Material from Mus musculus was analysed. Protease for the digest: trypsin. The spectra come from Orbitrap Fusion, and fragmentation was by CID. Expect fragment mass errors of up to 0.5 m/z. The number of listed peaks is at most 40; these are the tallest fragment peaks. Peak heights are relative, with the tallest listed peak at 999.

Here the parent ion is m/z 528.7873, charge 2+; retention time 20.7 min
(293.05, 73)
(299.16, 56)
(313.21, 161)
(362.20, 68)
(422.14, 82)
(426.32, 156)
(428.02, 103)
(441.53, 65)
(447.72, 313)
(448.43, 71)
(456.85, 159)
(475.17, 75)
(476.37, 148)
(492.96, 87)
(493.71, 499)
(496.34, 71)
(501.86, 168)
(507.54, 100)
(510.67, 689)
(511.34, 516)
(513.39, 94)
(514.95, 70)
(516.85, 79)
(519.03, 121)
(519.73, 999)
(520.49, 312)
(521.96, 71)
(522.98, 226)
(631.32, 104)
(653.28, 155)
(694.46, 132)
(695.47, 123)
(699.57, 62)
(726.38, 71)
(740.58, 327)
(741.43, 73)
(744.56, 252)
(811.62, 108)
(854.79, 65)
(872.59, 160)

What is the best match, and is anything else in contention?
  GSTASQVLQR(+10): high, 99%

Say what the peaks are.
b4-H2O at 299.16 | y2 at 313.21 | y3 at 426.32 | y8++ at 456.85 | y4-H2O at 507.54 | p-H2O++ at 519.73 | b7 at 631.32 | y5 at 653.28 | b8-H2O at 726.38 | y6 at 740.58 | y6 M+1 at 741.43 | b8 at 744.56 | y7 at 811.62 | b9 at 872.59

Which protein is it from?
Solute carrier family 25 member 3 (Slc25a3, Q8VEM8), residues 291 to 300.